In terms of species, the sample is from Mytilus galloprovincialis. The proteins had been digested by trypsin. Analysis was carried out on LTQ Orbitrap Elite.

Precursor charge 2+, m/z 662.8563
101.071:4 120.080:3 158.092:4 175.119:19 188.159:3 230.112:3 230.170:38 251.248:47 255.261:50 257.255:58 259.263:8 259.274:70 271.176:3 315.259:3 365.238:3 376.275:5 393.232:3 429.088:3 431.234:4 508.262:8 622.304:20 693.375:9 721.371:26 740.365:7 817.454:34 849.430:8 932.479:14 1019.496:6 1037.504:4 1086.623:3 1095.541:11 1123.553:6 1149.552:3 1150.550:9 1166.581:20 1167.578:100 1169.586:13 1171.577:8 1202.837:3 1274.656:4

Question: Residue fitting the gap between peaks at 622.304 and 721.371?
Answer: The two peaks differ by 99.067; this matches valine (V), residue mass 99.068.

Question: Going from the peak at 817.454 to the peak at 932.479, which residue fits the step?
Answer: Between the peaks lies a gap of 115.025, matching aspartate (D), for which the residue mass is 115.027.

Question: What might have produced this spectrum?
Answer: [TMT6plex]-YDGGVQTSLR
Conf.: 0.99

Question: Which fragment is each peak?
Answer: 101.071 is imm(Q), 158.092 is y1-NH3, 175.119 is y1, 230.170 is tag ion, 271.176 is y2-NH3, 365.238 is a1, 393.232 is b1, 508.262 is b2, 622.304 is b4, 693.375 is a5, 721.371 is b5, 817.454 is y8, 849.430 is b6, 932.479 is y9, 1019.496 is b8-H2O, 1037.504 is b8